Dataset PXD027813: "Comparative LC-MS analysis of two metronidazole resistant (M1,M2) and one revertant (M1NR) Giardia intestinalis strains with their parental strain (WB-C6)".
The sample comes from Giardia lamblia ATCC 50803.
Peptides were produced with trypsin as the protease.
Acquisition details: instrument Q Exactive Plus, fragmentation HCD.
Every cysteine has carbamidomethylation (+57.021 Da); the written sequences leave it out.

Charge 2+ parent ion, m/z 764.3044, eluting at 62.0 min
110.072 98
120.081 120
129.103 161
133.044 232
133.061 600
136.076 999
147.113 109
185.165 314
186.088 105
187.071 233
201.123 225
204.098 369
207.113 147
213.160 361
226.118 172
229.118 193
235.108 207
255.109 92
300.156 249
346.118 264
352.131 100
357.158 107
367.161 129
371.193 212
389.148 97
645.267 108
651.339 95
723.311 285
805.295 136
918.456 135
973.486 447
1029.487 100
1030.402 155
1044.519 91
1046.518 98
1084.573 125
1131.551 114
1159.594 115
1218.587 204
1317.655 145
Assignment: NACLDACPAGMYAN
Match confidence: firm
Chemical formula: C61H94N18O22S3
Calculated mass: 1526.5952 Da
Error: -0.6 ppm
Share of listed intensity explained: 62%
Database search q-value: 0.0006
From protein: VSP (GL50803_0041472, A8BBQ0)
Taxon: Giardia intestinalis
Precursor neutral mass: 1526.594 Da
Stretches of unproven order: N1-A2, L4-A6, P8-G10
Peaks accounted for: {"imm. C(cam)": 133.04, "y1": 133.06, "imm. Y": 136.08, "b2": 186.09, "y2-NH3": 187.07, "int(LD-CO)": 201.12, "y2": 204.10, "int(YA-CO)": 207.11, "int(PAG)": 226.12, "int(LD)": 229.12, "int(YA)": 235.11, "int(LDA)": 300.16, "b3": 346.12, "int(GMY)": 352.13, "int(PAGM)": 357.16, "y3": 367.16, "int(CLD)": 389.15, "b6": 645.27, "y7": 723.31, "b7": 805.30, "b10": 1030.40}